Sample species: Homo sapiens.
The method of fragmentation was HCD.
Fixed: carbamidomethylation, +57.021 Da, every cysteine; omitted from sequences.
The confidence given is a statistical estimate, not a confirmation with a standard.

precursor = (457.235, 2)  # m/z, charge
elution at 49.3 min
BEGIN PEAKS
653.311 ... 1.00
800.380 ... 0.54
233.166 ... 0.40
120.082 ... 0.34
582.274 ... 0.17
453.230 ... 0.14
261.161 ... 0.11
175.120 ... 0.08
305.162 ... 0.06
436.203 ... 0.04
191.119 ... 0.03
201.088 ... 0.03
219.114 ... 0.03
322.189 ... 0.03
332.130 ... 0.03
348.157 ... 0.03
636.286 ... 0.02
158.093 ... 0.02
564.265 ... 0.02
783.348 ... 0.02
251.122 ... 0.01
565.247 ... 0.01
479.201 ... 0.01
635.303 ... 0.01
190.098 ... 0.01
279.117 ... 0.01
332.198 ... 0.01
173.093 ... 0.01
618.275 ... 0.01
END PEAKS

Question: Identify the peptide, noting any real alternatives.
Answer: IFAEMFR, confident, 98%

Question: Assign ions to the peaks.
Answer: 120.082 = immonium F; 158.093 = y1-17; 173.093 = internal-AE-28; 175.120 = y1; 191.119 = internal-FA-28; 201.088 = internal-AE; 219.114 = internal-FA; 233.166 = a2; 251.122 = internal-MF-28; 261.161 = b2; 279.117 = internal-MF; 305.162 = y2-17; 322.189 = y2; 332.130 = internal-AEM; 332.198 = b3; 348.157 = internal-FAE; 436.203 = y3-17; 453.230 = y3; 479.201 = internal-FAEM; 564.265 = y4-18; 565.247 = y4-17; 582.274 = y4; 635.303 = y5-18; 636.286 = y5-17; 653.311 = y5; 783.348 = y6-17; 800.380 = y6